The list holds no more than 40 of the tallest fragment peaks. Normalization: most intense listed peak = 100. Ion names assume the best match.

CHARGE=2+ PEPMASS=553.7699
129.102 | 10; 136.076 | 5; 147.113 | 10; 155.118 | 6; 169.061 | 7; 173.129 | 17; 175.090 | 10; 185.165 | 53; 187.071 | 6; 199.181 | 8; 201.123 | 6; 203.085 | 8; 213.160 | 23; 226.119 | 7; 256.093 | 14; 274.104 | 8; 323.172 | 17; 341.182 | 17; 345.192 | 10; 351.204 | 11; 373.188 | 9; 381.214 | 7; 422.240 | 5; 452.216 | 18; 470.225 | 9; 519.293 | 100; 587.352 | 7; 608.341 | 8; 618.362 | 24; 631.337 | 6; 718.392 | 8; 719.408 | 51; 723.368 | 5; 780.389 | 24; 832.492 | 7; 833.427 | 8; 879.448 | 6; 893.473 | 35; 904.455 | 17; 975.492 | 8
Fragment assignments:
904.46 → y8
175.09 → a2
975.49 → y9
718.39 → y6
203.09 → b2
833.43 → y7
587.35 → y5
Call: MAADMAVELR 0.90
Calculated mass: 1105.5260 Da; Explained intensity: 11%; Bond coverage: 5 of 9; Stretches of unproven order: A6-R10

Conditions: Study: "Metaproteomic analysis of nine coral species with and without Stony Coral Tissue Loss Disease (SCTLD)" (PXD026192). Conditions of this sample: organism: Dichocoenia stokesii; material: coral nubbin (tissue with skeleton). Peptides were produced with trypsin as the protease. Tandem mass spectra were obtained on Orbitrap Fusion Lumos.